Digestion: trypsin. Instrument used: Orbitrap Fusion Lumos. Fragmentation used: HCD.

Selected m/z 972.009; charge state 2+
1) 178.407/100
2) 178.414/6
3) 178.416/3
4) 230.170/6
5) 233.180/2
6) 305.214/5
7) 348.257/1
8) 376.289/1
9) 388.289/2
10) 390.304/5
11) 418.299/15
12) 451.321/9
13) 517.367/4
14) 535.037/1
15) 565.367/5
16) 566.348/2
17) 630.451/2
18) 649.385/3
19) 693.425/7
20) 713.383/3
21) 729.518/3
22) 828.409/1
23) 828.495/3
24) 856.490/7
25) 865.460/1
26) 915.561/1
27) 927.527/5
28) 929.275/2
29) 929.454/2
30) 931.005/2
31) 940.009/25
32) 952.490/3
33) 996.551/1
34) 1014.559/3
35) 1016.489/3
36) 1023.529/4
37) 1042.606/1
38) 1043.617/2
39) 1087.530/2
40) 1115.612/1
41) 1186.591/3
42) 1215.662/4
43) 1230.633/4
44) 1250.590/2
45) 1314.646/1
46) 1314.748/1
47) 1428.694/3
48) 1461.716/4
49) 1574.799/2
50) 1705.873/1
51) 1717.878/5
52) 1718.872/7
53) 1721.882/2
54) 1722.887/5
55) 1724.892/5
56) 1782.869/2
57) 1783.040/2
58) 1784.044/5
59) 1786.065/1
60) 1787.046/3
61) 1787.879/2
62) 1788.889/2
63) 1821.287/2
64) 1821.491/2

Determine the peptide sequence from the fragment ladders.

From precursor m/z 972.009 and charge 2+, the neutral mass comes to 1942.003 Da.

Stepping through the y ions from the C-terminus, beginning from water plus a proton (19.018):
y1 451.321: +432.303 = K(+304.21)
y2 566.348: +115.027 = D
y3 713.383: +147.035 = M(+15.99)
y4 828.409: +115.026 = D
y5 929.454: +101.045 = T
y6 1016.489: +87.035 = S
y7 1087.530: +71.041 = A
y8 1250.590: +163.060 = Y
What is left from the last y ion to MH+: 692.42 = residues not identified by this step

Starting from a proton (1.007), the b series reads from the N-terminus:
b1 418.299: +417.292 = L/I with the terminal +304.21
b2 565.367: +147.068 = F
b3 693.425: +128.058 = Q
b4 856.490: +163.065 = Y
b5 927.527: +71.037 = A
b6 1014.559: +87.032 = S
b7 1115.612: +101.053 = T
b8 1230.633: +115.021 = D
Beyond the last b ion, up to the whole peptide (MH+, less water): 694.37 = residues not identified by this step

Record: peptide [+304.2071]-LFQYASTDM[+15.9949]DK[+304.2071], matched; mass 1942.000 Da, calculated. Caveat: nothing in these steps tells L from I.

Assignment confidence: 99%
Labelled peaks:
940.009,precursor-CH4SO++
418.299,b1
451.321,y1
856.490,b4
693.425,b3
927.527,b5
565.367,b2
390.304,a1
305.214,cleaved tag
1023.529,y7-CH4SO
1461.716,y10-CH4SO
1230.633,b8
649.385,y3-CH4SO
1186.591,y8-CH4SO
1016.489,y6
952.490,y6-CH4SO
713.383,y3
1428.694,b10-CH4SO
828.495,a4
1014.559,b6
1087.530,y7
566.348,y2
1250.590,y8
929.454,y5
1115.612,b7
865.460,y5-CH4SO
828.409,y4
1314.646,y9-CH4SO
996.551,b6-H2O